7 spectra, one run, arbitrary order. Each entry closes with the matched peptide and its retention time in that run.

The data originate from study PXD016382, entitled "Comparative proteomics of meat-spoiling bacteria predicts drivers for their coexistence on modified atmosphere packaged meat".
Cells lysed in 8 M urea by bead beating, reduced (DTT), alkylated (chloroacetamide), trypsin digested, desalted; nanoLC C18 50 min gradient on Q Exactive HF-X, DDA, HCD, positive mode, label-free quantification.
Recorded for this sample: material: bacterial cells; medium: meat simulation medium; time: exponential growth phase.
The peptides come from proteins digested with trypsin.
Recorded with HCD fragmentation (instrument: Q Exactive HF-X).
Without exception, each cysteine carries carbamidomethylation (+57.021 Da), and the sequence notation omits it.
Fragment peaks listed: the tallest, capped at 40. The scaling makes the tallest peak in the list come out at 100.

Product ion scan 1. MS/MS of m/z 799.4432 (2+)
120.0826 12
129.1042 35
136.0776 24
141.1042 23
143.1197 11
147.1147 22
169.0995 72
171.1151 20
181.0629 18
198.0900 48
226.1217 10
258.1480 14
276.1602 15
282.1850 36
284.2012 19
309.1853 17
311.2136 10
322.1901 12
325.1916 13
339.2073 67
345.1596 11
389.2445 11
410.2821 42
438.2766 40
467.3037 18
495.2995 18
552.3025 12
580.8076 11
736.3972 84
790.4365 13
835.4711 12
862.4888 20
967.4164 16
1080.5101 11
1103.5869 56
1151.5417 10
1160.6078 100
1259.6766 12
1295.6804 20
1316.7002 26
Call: PALGVGPGNVPSYIEK, probability 99%
Fragment ions: 129.1042 y1-H2O; 136.0776 immonium Y; 141.1042 a2; 143.1197 LG-CO internal; 147.1147 y1; 169.0995 b2; 171.1151 LG internal; 258.1480 y2-H2O; 276.1602 y2; 282.1850 b3; 311.2136 a4; 339.2073 b4; 389.2445 y3; 410.2821 a5; 438.2766 b5; 467.3037 a6; 495.2995 b6; 580.8076 y11^2; 736.3972 y6; 790.4365 precursor-H2O^2; 835.4711 y7; 862.4888 b10; 1103.5869 y10; 1160.6078 y11; 1259.6766 y12; 1316.7002 y13
Elution time: 48.5 minutes

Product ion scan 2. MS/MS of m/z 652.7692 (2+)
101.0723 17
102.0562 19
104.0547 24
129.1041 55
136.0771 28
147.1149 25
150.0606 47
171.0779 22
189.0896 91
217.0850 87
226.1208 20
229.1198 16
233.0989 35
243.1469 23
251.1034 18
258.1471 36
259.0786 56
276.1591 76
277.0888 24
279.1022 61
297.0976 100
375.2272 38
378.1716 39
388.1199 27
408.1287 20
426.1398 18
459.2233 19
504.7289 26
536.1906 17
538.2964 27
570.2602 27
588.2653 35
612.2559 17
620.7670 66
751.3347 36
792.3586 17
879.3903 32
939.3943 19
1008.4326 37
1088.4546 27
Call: SENKEYQEM(ox)M, probability 95%
Fragment ions: 101.0723 immonium Q; 102.0562 immonium E; 104.0547 immonium M; 136.0771 immonium Y; 150.0606 y1; 189.0896 a2; 217.0850 b2; 233.0989 y2-CH4SO; 243.1469 NK internal; 258.1471 KE internal; 259.0786 EM(ox)-H2O internal; 277.0888 EM(ox) internal; 297.0976 y2; 408.1287 y3-H2O; 426.1398 y3; 459.2233 b4; 504.7289 b8^2; 536.1906 y4-H2O; 570.2602 b5-H2O; 588.2653 b5; 620.7670 precursor-CH4SO^2; 751.3347 b6; 879.3903 b7; 1008.4326 b8; 1088.4546 y8
Elution time: 29.2 minutes

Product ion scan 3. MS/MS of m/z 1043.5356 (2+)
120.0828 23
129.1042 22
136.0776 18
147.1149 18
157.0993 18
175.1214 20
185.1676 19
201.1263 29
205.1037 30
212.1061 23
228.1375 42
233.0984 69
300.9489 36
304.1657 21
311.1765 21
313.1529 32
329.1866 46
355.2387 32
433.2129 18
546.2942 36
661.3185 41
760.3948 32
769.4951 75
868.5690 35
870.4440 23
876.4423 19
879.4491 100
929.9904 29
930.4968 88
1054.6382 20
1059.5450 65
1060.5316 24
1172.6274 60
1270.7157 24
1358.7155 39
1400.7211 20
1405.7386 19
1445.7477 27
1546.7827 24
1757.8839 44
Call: AGVTPNTSWLEGLVDLEER, probability 99%
Fragment ions: 129.1042 GV-CO internal; 157.0993 GV internal; 175.1214 y1; 201.1263 VT internal; 212.1061 PN internal; 228.1375 b3; 304.1657 y2; 311.1765 b4-H2O; 313.1529 TPN internal; 329.1866 b4; 433.2129 y3; 546.2942 y4; 661.3185 y5; 760.3948 y6; 870.4440 y15-H2O^2; 879.4491 y15^2; 930.4968 y8; 1059.5450 y9; 1172.6274 y10; 1358.7155 y11; 1445.7477 y12; 1546.7827 y13; 1757.8839 y15
Elution time: 64.6 minutes

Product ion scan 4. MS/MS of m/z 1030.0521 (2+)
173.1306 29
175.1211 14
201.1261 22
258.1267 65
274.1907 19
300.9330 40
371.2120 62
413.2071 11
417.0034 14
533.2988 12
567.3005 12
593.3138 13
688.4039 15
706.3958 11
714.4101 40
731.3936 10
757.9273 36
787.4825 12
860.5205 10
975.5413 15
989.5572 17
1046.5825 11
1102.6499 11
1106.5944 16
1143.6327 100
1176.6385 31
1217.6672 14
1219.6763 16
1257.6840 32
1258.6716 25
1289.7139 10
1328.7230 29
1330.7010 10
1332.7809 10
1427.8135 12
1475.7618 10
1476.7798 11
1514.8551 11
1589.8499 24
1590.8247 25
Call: AWLVNFANPAGMVTEAVLR, probability 99%
Fragment ions: 173.1306 VT-CO internal; 175.1211 y1; 201.1261 VT internal; 258.1267 b2; 371.2120 b3; 567.3005 b5-NH3; 688.4039 y6; 731.3936 b6; 787.4825 y7; 975.5413 y9; 1046.5825 y10; 1143.6327 y11; 1257.6840 y12; 1328.7230 y13; 1475.7618 y14; 1589.8499 y15
Elution time: 68.2 minutes

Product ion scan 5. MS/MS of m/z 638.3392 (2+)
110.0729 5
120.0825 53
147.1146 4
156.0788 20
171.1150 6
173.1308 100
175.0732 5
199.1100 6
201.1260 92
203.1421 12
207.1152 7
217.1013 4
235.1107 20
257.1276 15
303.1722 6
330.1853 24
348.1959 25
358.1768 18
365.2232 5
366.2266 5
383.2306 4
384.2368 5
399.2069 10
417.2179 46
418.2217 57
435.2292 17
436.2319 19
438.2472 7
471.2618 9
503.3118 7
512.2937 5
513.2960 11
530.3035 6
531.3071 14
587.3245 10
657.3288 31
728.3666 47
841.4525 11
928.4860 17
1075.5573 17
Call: SIFSIAGEITTH, probability 99%
Fragment ions: 110.0729 immonium H; 120.0825 immonium F; 156.0788 y1; 173.1308 a2; 201.1260 b2; 207.1152 FS-CO internal; 217.1013 FS-H2O internal; 235.1107 FS internal; 257.1276 y2; 330.1853 b3-H2O; 348.1959 b3; 358.1768 y3; 417.2179 b4-H2O; 435.2292 b4; 471.2618 y4; 530.3035 b5-H2O; 657.3288 y6; 728.3666 y7; 841.4525 y8; 928.4860 y9; 1075.5573 y10
Elution time: 56.9 minutes

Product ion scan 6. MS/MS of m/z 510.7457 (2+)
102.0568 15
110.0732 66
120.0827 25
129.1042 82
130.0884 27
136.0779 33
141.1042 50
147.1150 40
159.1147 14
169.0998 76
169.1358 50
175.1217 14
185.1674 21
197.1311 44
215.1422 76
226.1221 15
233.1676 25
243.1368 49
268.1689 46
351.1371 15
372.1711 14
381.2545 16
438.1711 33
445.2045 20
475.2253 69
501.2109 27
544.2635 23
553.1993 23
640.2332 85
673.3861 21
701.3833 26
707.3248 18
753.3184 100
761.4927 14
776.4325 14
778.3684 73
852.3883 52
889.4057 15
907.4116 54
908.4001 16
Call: IEAYHEMK, probability 90%
Fragment ions: 102.0568 immonium E; 110.0732 immonium H; 129.1042 y1-H2O; 130.0884 y1-NH3; 136.0779 immonium Y; 147.1150 y1; 215.1422 a2; 243.1368 b2; 372.1711 b6^2; 445.2045 y7-H2O^2; 544.2635 y4; 707.3248 y5; 778.3684 y6; 889.4057 y7-H2O; 907.4116 y7
Elution time: 29.2 minutes

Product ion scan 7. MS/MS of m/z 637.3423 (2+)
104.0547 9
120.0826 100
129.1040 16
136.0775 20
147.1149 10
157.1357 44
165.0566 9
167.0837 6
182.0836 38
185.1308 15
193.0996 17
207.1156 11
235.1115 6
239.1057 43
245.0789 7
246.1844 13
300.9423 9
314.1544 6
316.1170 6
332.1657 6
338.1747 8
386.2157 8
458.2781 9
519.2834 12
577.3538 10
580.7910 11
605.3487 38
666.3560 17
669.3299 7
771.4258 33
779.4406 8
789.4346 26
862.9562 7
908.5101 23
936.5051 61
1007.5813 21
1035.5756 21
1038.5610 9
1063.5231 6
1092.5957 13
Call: RSTIFPSFVGY, probability 99%
Fragment ions: 120.0826 immonium F; 136.0775 immonium Y; 182.0836 y1; 207.1156 SF-CO internal; 235.1115 SF internal; 239.1057 y2; 314.1544 FPS-H2O internal; 332.1657 FPS internal; 338.1747 y3; 386.2157 b7-H2O^2; 458.2781 b4; 577.3538 a5; 605.3487 b5; 669.3299 y6; 771.4258 b7-H2O; 789.4346 b7; 908.5101 a8; 936.5051 b8; 1007.5813 a9; 1035.5756 b9; 1092.5957 b10
Elution time: 57.5 minutes